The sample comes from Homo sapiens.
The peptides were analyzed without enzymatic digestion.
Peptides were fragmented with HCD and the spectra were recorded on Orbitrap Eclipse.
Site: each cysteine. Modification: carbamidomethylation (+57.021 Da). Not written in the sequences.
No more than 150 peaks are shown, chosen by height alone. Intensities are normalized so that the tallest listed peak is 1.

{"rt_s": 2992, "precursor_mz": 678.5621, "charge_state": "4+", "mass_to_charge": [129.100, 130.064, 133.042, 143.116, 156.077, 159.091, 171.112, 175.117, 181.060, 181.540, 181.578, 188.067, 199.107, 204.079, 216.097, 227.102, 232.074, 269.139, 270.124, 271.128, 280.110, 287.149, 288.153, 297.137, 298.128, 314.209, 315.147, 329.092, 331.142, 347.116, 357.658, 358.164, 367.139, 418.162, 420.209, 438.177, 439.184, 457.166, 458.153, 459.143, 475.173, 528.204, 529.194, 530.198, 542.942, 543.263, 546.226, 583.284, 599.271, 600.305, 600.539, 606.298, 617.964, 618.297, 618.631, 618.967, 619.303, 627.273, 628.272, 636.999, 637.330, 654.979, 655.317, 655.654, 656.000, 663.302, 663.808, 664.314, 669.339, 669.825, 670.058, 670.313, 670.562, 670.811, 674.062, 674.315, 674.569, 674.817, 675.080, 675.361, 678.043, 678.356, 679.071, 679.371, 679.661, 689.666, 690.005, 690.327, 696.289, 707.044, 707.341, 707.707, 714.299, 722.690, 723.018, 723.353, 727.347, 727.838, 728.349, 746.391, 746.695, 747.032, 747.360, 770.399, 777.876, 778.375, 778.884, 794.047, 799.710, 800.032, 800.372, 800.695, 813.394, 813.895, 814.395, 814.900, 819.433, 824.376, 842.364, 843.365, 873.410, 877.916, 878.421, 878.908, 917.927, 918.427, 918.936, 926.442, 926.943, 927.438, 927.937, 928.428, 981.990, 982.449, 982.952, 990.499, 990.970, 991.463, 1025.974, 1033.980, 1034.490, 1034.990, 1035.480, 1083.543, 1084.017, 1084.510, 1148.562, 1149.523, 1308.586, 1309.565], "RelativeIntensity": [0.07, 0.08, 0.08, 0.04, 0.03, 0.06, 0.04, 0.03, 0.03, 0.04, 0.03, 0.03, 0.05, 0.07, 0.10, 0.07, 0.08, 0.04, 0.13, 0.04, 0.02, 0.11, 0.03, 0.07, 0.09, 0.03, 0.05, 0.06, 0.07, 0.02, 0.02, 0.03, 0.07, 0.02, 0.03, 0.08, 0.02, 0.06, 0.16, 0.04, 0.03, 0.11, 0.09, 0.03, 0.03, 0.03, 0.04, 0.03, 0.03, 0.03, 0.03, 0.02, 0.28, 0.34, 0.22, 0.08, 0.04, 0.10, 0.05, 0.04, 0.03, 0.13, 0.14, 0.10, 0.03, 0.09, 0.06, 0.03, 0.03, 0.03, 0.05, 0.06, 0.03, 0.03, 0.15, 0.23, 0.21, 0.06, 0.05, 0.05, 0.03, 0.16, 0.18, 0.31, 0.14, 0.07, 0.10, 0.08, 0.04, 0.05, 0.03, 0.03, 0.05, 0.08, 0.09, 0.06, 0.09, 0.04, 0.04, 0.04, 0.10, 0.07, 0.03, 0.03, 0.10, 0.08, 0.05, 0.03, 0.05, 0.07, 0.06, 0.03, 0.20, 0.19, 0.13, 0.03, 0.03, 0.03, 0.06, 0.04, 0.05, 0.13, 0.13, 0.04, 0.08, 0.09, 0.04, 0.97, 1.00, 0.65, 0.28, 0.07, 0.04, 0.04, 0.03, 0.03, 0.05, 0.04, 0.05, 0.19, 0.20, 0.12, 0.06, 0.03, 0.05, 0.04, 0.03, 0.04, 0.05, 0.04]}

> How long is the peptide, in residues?
It has 21 residues.

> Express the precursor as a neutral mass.
Computed: 2710.219 Da. Method: (m/z − 1.00728) × 4.

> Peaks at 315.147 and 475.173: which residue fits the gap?
Difference 160.026, in line with cysteine (C) with carbamidomethylation (residue mass 160.031).

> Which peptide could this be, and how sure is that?
QWCAVSQPEATKCFQWQRNMR
Estimated confidence: secure
Alternative assignments: n/a

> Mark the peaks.
175.117: y1, 420.209: y3, 583.284: y8^2, 663.302: y9^2, 727.347: y10^2, 777.876: y11^2, 813.394: y12^2, 877.916: y13^2, 926.442: y14^2, 617.964: y14^3, 1033.980: y16^2, 689.666: y16^3, 1083.543: y17^2, 722.690: y17^3, 799.710: y19^3, 315.147: b2, 475.173: b3, 873.410: y6-NH3, 1148.562: y8-NH3, 1308.586: y9-NH3, 917.927: y14-NH3^2, 297.137: b2-H2O, 457.166: b3-H2O, 458.153: b3-NH3, 528.204: b4-H2O, 529.194: b4-NH3, 627.273: b5-H2O, 714.299: b6-H2O, 842.364: b7-H2O, 287.149: a2, 674.062: parent-H2O^4, 674.315: parent-NH3^4, 143.116: internal AV-CO, 171.112: internal AV, 199.107: internal PE-CO, 204.079: internal CA-CO, 216.097: internal SQ, 227.102: internal PE, 232.074: internal CA, 331.142: internal CAV, 347.116: internal WC, 133.042: imm(C(cam)), 159.091: imm(W), 288.153: a2 13C, 530.198: b4-NH3 13C, 618.297: y14^3 13C, 618.631: y14^3 13C2, 618.967: y14^3 13C3, 628.272: b5-H2O 13C, 663.808: y9^2 13C, 664.314: y9^2 13C2, 674.569: parent-NH3^4 13C, 674.817: parent-NH3^4 13C2, 690.005: y16^3 13C, 723.018: y17^3 13C, 723.353: y17^3 13C2, 778.375: y11^2 13C, 778.884: y11^2 13C2, 813.895: y12^2 13C, 814.395: y12^2 13C2, 814.900: y12^2 13C3, 843.365: b7-H2O 13C, 878.421: y13^2 13C, 918.427: y14-NH3^2 13C, 918.936: y14-NH3^2 13C2, 926.943: y14^2 13C, 927.438: y14^2 13C2, 927.937: y14^2 13C3, 1034.490: y16^2 13C, 1034.990: y16^2 13C2